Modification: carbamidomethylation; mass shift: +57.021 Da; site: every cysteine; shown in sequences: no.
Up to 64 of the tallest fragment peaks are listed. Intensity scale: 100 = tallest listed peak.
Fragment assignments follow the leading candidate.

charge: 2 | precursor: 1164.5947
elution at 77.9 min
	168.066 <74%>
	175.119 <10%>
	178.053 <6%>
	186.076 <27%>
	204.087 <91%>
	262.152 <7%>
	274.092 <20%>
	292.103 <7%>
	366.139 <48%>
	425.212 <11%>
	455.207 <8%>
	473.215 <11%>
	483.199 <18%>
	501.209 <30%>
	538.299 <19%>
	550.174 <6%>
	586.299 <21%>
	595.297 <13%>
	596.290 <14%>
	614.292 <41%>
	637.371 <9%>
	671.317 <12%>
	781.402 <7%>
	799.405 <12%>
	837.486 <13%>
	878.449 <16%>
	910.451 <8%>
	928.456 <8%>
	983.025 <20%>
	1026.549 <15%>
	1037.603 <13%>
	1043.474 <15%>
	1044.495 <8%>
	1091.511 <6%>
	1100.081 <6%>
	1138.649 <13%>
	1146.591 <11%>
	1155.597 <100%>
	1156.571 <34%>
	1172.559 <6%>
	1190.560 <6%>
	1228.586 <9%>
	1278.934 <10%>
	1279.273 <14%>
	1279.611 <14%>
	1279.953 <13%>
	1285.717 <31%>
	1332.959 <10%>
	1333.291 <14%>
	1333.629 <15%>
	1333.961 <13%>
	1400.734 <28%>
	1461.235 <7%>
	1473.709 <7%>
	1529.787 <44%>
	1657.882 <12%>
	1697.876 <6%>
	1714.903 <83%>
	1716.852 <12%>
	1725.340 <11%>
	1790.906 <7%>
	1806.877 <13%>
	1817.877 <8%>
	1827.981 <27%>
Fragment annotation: {"y1": 175.119, "y2": 262.152, "y3": 425.212, "a4": 473.215, "b4-18": 483.199, "b4": 501.209, "y4": 538.299, "a5": 586.299, "b5-18": 596.290, "b5": 614.292, "y5": 637.371, "b6": 671.317, "b7-18": 781.402, "b7": 799.405, "y7": 837.486, "b8-18": 910.451, "b8": 928.456, "y17^2+": 983.025, "y18^2+": 1026.549, "y9": 1037.603, "b9": 1043.474, "y19^2+": 1100.081, "y10": 1138.649, "prec-18^2+": 1155.597, "b10": 1190.560, "y11": 1285.717, "y12": 1400.734, "b13-18": 1473.709, "y13": 1529.787, "y14": 1657.882, "y15-17": 1697.876, "y15": 1714.903, "b16": 1790.906, "y16": 1827.981}
Proposed peptide: EFSHLGKEDFTSLSLVLYSR - secure
Monoisotopic mass: 2327.1798 Da | Mass error: -2.1 ppm | Share of listed intensity explained: 56% | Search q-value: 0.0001 | From protein: Vitamin D-binding protein (GC, P02774) | Protein positions: 31-50

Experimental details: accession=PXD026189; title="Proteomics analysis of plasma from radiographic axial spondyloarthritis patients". Taxonomy: Homo sapiens. The sample: material: depleted plasma; treatment: adalimumab; clinical group: axial spondyloarthritis, non-responder. Protease: trypsin. Instrument | Q Exactive HF.